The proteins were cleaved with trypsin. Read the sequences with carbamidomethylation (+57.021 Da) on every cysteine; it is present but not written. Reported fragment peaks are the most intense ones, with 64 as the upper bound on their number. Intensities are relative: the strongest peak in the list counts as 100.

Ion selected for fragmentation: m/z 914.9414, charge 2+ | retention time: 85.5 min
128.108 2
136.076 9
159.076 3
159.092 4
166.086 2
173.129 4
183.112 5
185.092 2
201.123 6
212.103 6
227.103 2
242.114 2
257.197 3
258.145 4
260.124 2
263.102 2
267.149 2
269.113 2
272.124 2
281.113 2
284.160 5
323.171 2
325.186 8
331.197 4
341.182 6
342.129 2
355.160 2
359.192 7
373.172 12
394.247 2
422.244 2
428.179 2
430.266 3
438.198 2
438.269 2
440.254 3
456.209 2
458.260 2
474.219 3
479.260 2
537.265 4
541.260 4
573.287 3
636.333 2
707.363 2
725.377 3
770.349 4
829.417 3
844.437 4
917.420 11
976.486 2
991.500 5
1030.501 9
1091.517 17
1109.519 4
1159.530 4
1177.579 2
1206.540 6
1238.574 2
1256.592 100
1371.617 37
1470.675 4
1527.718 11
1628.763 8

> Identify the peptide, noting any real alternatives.
- VTTGVDPEIFRGEFDF, probability 0.99

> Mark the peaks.
int. TG = 159.08 | y1 = 166.09 | a2 = 173.13 | b2-H2O = 183.11 | b2 = 201.12 | int. PE = 227.10 | int. TTG-H2O = 242.11 | int. TGV = 258.15 | int. TTG = 260.12 | y2-H2O = 263.10 | int. GVD = 272.12 | y2 = 281.11 | b3-H2O = 284.16 | a4 = 331.20 | b4-H2O = 341.18 | int. DPE = 342.13 | b4 = 359.19 | int. TGVD = 373.17 | y3 = 428.18 | a5 = 430.27 | b5-H2O = 440.25 | b5 = 458.26 | b6 = 573.29 | y6 = 770.35 | y7 = 917.42 | y8 = 1030.50 | y9 = 1159.53 | y10-H2O = 1238.57 | y10 = 1256.59 | y11 = 1371.62 | y12 = 1470.68 | y13 = 1527.72 | y14 = 1628.76